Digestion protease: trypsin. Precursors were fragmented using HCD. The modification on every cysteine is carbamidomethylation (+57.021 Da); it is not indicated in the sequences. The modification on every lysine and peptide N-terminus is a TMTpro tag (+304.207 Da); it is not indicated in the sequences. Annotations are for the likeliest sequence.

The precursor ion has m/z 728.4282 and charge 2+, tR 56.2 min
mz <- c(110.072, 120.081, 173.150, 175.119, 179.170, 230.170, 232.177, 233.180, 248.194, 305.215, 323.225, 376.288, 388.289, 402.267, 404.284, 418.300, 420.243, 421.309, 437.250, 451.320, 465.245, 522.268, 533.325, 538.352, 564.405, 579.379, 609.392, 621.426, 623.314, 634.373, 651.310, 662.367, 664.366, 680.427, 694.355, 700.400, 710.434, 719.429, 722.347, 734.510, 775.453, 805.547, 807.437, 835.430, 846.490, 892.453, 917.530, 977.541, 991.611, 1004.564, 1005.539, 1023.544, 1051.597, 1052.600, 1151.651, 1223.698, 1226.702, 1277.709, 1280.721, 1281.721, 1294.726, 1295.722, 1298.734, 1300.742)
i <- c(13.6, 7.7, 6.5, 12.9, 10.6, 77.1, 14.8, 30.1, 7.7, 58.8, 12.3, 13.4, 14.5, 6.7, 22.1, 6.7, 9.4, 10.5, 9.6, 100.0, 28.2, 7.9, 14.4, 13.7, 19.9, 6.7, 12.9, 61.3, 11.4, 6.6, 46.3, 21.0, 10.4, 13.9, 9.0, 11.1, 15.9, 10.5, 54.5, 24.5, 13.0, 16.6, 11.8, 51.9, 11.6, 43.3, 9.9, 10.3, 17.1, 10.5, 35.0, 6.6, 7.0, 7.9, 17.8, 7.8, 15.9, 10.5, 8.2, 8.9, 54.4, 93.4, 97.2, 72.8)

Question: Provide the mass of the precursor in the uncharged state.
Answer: Subtract 1.00728 from the m/z and multiply the result by 2: 1454.842 Da.

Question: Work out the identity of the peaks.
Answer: 451.320 = y1+ +K; 564.405 = y2+ +L; 621.426 = y3+ +G; 734.510 = y4+ +L; 805.547 = y5+ +A; 991.611 = y7+ +GE; 465.245 = b1+ +C; 522.268 = b2+ +G; 651.310 = b3+ +E; 722.347 = b4+ +A; 835.430 = b5+ +L; 892.453 = b6+ +G; 1005.539 = b7+ +L; 437.250 = a1+; 623.314 = a3+; 694.355 = a4+; 807.437 = a5+; 977.541 = a7+; 719.429 = prec-H2O++; 305.215 = whole tag

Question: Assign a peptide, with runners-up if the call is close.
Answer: CGEALGLK (high, 99%)
Likely interfering peptide: VEEIAASK (2+), giving 533.325 = b2+; 538.352 = y2+; 609.392 = y3+; 662.367 = b3+; 680.427 = y4+; 775.453 = b4+; 846.490 = b5+; 917.530 = b6+; 1004.564 = b7+; 1051.597 = y7+